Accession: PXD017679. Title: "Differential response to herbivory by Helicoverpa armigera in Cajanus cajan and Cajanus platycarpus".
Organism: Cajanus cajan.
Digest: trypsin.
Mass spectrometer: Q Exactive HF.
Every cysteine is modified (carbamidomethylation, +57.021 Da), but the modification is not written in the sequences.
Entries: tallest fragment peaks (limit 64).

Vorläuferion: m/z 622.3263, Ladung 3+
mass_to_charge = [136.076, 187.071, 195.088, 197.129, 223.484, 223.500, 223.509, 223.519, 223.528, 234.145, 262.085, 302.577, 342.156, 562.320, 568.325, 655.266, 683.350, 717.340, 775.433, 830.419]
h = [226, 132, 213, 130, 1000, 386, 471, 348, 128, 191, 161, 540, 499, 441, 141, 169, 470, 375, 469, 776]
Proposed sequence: GHFLIDFLM[Oxidation]GGVSAAVSK [probable, 90%]
Modified residues: oxidation on M9; Theoretical neutral mass: 1863.9553 Da; Precursor mass error: +0.9 ppm; Matched intensity: 46%; Bonds covered: 8 of 17; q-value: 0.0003; Neutral mass: 1863.957 Da; Order not shown by the fragments: G1-H2, L8-M9, G10-V12, S13-V16, S17-K18
Peak labels: 234.145 y2, 562.320 y6, 775.433 y9, 195.088 b2, 342.156 b3, 568.325 b5, 683.350 b6, 830.419 b7, 262.085 M[Oxidation]GG internal